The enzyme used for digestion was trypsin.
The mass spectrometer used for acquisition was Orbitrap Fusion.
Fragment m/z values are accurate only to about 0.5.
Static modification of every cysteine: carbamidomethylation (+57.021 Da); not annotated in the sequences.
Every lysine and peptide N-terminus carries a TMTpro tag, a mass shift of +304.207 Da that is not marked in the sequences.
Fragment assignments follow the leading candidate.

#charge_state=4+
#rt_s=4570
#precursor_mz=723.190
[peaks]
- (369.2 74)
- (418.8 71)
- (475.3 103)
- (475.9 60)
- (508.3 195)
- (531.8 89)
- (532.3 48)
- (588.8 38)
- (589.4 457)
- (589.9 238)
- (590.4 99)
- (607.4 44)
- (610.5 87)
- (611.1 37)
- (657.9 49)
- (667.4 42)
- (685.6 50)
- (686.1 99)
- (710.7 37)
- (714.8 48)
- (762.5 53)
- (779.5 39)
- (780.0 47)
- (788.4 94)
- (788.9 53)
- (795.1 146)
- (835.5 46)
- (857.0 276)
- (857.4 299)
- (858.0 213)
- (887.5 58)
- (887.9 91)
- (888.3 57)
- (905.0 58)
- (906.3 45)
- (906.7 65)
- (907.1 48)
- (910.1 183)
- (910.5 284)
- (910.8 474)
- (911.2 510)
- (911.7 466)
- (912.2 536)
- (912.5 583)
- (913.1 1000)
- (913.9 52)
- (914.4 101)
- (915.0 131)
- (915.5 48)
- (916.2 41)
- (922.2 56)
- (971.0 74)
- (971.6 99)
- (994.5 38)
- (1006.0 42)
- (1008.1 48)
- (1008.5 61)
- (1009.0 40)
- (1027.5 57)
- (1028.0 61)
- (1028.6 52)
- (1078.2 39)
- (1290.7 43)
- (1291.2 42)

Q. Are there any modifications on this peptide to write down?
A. Modifications to report: none.

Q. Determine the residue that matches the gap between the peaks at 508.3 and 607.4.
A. The step is 99.1; valine (V) has residue mass 99.1 and matches it.

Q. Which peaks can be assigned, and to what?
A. y2 +GK 508.3, y3 +V 607.4, y5 +DL 835.5, y9++ 657.9, y13++ 857.4, y14++ +D 914.4, y15++ +L 971.0, y16++ +L 1027.5, b3++ +KVL 475.3, b5++ +LD 589.9, b9++ 788.4, b13+++ 686.1, b16+++ +DLV 795.1, b4++ or y7++ 531.8, b11+++ or y14+++ 610.5

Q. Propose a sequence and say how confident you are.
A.
  KVLLDGVQNPRPEDLVGK [99%]